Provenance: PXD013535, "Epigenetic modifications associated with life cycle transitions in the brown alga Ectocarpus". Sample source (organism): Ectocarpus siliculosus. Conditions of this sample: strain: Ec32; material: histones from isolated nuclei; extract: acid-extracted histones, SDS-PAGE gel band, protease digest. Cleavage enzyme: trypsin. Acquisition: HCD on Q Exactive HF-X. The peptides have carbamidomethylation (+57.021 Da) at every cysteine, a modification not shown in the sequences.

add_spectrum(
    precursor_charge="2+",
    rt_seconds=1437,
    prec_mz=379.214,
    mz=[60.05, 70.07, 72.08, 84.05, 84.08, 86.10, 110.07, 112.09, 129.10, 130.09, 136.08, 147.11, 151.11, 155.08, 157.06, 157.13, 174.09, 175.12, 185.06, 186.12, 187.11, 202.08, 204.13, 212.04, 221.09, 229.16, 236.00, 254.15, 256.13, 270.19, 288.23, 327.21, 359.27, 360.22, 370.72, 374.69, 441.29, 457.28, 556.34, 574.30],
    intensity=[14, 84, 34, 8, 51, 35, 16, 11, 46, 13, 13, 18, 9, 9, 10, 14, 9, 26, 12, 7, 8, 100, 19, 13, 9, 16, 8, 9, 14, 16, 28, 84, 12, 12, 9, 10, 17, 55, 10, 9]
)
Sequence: SNVPGVGK
Match confidence: almost certain
Close rivals: nothing close
Modifications: none; Formula: C32H56N10O11; Source protein: Glucose-methanol-choline oxidoreductase N-terminal domain-containing protein (Esi_0003_0214, D7FW40); Position in protein: 340-347; Taxon: Ectocarpus siliculosus; Precursor neutral mass: 756.413 Da
Ion assignments: y1 at 147.11, y2 at 204.13, y4 at 360.22, y5 at 457.28, y6 at 556.34, b2 at 202.08, y1-H2O at 129.10, y1-NH3 at 130.09, y2-H2O at 186.12, y2-NH3 at 187.11, b2-NH3 at 185.06, a1 at 60.05, a2 at 174.09, int(PG) at 155.08, int(VPG) at 254.15, imm P at 70.07, imm V at 72.08, imm K-NH3 at 84.08